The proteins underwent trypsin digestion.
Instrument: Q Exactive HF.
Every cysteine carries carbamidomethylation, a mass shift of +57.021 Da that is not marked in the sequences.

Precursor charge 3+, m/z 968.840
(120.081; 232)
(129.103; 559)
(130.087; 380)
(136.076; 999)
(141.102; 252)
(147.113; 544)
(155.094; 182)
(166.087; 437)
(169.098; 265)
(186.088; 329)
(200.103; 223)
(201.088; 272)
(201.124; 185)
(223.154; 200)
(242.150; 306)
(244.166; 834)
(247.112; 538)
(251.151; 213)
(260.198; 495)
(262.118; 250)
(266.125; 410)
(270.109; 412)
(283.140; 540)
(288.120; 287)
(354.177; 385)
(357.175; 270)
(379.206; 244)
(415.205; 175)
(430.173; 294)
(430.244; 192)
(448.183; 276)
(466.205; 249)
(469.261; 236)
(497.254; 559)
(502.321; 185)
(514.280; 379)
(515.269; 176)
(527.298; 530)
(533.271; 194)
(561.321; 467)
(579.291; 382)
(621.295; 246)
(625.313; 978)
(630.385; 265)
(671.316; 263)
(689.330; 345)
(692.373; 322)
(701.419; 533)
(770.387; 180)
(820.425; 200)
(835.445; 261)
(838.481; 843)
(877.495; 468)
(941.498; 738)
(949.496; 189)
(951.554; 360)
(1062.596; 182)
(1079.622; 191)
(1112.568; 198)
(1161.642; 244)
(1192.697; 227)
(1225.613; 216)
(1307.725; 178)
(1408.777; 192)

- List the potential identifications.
  - VM(+15.99)IHQPLGGYQGQATDIQIHAQEILK (prob. 0.99)

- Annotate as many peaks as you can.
  129.10 y1-H2O
130.09 y1-NH3
136.08 Imm-Y
147.11 y1
247.11 b2
260.20 y2
357.18 int DIQ
379.21 int IHQ
466.21 int HAQE
469.26 a4
497.25 b4
502.32 y4
625.31 b5
630.39 y5
701.42 y6
835.45 b7
838.48 y7
949.50 b9
951.55 y8
1062.60 y9-NH3
1079.62 y9
1112.57 b10
1192.70 y10
1307.73 y11
1408.78 y12
Probably co-isolated: AESAPANAGGGLPGM(+15.99)LPWPK, 2+, precursor 968.98. Ions: b2 201.09, y2 244.17, b3 288.12, y3 430.24, y4 527.30, y8 941.50